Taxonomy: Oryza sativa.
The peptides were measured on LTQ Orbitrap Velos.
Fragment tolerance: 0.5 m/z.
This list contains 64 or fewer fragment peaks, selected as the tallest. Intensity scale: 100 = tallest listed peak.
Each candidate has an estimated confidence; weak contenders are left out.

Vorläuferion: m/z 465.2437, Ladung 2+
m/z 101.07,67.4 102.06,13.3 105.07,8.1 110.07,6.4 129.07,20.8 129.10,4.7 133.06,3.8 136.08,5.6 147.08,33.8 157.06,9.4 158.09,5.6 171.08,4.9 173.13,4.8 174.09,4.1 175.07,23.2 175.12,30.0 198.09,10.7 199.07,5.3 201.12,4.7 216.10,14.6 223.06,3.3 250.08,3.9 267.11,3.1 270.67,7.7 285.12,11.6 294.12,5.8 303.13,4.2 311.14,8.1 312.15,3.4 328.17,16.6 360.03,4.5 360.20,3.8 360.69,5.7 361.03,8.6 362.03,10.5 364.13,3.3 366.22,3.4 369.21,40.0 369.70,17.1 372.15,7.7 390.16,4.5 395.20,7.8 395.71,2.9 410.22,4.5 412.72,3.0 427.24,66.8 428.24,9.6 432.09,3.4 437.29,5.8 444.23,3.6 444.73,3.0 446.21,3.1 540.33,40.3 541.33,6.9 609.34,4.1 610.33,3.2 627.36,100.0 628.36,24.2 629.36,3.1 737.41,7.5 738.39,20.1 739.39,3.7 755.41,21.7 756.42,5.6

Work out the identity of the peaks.
y1: 147.08
y2: 328.17
y3: 427.24
y4: 540.33
y4^2: 270.67
y5: 627.36
b2: 216.10
b3: 303.13
b4: 390.16
y1-H2O: 129.07
y2-NH3: 311.14
y3-NH3: 410.22
y5-H2O: 609.34
b2-H2O: 198.09
b3-H2O: 285.12
b4-H2O: 372.15
a1: 101.07
a7: 755.41
y3 M+1: 428.24
y4 M+1: 541.33
y5 M+1: 628.36

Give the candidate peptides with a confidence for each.
KSSSLVT(+79.97)K, probability 95%

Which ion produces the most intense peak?
The peak at m/z 627.36 is y5: the last 5 residues (SLVTK), charge 1+.

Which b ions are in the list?
b2, b3 and b4.

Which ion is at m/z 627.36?
mz=627.36; ion=y5; description=the last 5 residues (SLVTK), charge 1+